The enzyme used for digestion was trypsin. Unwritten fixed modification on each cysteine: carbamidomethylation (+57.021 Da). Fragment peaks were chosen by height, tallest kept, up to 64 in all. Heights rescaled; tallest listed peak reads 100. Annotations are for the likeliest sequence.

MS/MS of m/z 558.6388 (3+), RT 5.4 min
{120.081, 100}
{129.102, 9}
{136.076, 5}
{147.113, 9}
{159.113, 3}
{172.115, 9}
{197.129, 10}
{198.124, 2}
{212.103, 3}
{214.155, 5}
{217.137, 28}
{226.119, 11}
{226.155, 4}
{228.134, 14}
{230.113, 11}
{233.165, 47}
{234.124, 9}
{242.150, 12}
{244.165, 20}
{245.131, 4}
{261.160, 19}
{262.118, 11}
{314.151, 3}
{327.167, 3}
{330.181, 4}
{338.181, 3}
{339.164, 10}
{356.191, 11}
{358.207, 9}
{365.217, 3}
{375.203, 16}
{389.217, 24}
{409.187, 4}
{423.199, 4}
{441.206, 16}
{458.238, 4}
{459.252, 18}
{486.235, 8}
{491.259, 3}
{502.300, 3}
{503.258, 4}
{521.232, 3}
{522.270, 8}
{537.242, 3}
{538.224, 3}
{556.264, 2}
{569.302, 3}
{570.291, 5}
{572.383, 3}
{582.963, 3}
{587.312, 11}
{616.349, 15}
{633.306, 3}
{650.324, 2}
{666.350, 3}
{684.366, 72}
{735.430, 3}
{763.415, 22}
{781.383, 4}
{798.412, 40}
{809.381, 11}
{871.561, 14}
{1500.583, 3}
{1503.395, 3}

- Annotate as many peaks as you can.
  120.081 (imm(F)); 129.102 (y1-H2O); 147.113 (y1); 198.124 (internal PQ-CO); 212.103 (internal NP); 214.155 (internal IQ-CO); 226.119 (internal PQ); 226.155 (y2-H2O); 228.134 (internal IN); 230.113 (internal QT); 233.165 (a2); 234.124 (internal NF-CO); 242.150 (internal IQ); 244.165 (y2); 261.160 (b2); 262.118 (internal NF); 327.167 (internal PQT); 356.191 (internal QIN); 358.207 (y3); 375.203 (internal INF); 389.217 (b3); 441.206 (internal NPQT); 459.252 (y4); 502.300 (b4); 503.258 (internal QINF); 569.302 (y5-H2O); 570.291 (y5-NH3); 587.312 (y5); 616.349 (b5); 666.350 (y6-H2O); 684.366 (y6); 763.415 (b6); 781.383 (y7-NH3); 798.412 (y7)

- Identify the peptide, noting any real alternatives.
  FIQINFINPQTNPK 0.99